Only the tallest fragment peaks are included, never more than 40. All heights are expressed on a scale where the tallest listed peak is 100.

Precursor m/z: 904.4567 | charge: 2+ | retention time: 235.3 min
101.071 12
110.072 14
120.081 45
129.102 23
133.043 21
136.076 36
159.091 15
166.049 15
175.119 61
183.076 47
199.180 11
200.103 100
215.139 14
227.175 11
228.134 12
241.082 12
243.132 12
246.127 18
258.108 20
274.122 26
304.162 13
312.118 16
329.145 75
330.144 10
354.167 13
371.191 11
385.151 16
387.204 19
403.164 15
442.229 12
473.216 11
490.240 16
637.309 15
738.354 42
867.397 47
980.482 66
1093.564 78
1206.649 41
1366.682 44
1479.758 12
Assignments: y1 +R 175.12, y2 +E 304.16, y3 +W 490.24, y4 +F 637.31, y5 +T 738.35, y6 +E 867.40, y7 +L 980.48, y8 +L 1093.56, y9 +I 1206.65, y10 +C(+57.02) 1366.68, y11 +L 1479.76, b2 +AQ 200.10, b3 +E 329.15, b4 +L 442.23, y3-NH3 473.22, b2-NH3 183.08, b3-NH3 312.12, internal IL-CO 199.18, internal EL-CO 215.14, internal IL 227.18, internal EL 243.13, internal LC(+57.02)-CO 246.13, internal QE 258.11, internal LC(+57.02) 274.12, internal QEL 371.19, internal ELC(+57.02)-H2O 385.15, internal LC(+57.02)I 387.20, internal ELC(+57.02) 403.16, immonium Q 101.07, immonium F 120.08, immonium C(cam) 133.04, immonium W 159.09
Interpretation: AQELC(+57.02)ILLETFWER [firm]
Formula: C82H126N20O24S
Precursor mass error: +0.8 ppm
Species: Homo sapiens
Measured neutral mass: 1806.899 Da

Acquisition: Sampled organism(s): Homo sapiens. Cells stimulated with IL-1beta, fractionated into secreted, cytoplasmic and nuclear fractions; tryptic digests analysed by data-dependent bottom-up LC-MS/MS on a Q Exactive Orbitrap, label-free quantification with MaxQuant. Recorded for this sample: strain: HUVEC (primary human umbilical vein endothelial cells); material: endothelial cells; treatment: interleukin 1-beta; extract: nuclear protein fraction; method: label-free DDA, Q Exactive. Enzyme used for proteolysis: trypsin. Fragmentation = HCD.